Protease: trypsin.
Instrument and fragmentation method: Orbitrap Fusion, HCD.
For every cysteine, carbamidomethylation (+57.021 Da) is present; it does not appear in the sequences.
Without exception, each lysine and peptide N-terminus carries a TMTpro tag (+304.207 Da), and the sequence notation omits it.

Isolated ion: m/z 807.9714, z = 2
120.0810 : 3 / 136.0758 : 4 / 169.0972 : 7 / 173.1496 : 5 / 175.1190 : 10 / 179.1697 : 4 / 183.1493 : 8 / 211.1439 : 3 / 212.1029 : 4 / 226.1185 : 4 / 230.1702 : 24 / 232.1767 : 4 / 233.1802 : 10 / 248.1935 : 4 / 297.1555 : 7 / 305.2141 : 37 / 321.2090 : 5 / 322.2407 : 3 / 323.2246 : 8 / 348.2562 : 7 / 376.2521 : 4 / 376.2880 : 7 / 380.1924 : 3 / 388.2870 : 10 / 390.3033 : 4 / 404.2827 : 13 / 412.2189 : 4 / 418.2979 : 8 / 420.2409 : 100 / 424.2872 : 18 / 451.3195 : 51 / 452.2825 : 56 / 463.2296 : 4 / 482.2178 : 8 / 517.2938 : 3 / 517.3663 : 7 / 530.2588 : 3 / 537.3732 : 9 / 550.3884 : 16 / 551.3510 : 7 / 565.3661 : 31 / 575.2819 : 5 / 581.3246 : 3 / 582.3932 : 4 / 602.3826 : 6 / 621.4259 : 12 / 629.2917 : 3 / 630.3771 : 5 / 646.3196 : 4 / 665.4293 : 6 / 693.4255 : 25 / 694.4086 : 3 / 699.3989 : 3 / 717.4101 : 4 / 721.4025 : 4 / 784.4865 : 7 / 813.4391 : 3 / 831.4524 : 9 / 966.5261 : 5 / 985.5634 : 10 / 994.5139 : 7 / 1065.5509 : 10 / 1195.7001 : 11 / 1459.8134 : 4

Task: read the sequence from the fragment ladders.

The precursor, m/z 807.9714 with charge state 2+, has neutral mass 1613.928 Da.

y series from the C-terminal end, starting value H2O + H+ (19.018):
y1 451.3195: +432.3017 = K(+304.21)
y2 550.3884: +99.0689 = V
y3 621.4259: +71.0375 = A
y4 784.4865: +163.0606 = Y
y6 985.5634: +201.0769 = a mass that would fit N + S
y8 1195.7001: +210.1367 = a mass that would fit L/I + P
From the last y ion to the whole peptide (MH+): 419.24 = D with the terminal +304.21

Reading from the N-terminal end, the b series starts at a proton (1.007):
b1 420.2409: +419.2336 = D with the terminal +304.21
b2 517.2938: +97.0529 = P
b3 630.3771: +113.0833 = L/I
b4 717.4101: +87.0330 = S
b5 831.4524: +114.0423 = N
b6 994.5139: +163.0615 = Y
b7 1065.5509: +71.0370 = A
Interval from the last b ion to the full peptide (MH+ less H2O): 531.37 = a mass that would fit K(+304.21) + V

The spectrum is assigned to DPLSNYAVK, calculated mass 1613.927 Da. Note that the steps do not separate L from I.

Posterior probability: 0.99
Interpreted peaks:
imm Y: 136.0758
cleaved tag: 305.2141
int. PLSN: 412.2189
b1: 420.2409
y1: 451.3195
b2: 517.2938
y2: 550.3884
int. PLSNY: 575.2819
a3: 602.3826
y3: 621.4259
b3: 630.3771
int. PLSNYA: 646.3196
b4-H2O: 699.3989
b4: 717.4101
y4: 784.4865
b5-H2O: 813.4391
b5: 831.4524
a6: 966.5261
y6: 985.5634
b6: 994.5139
b7: 1065.5509
y8: 1195.7001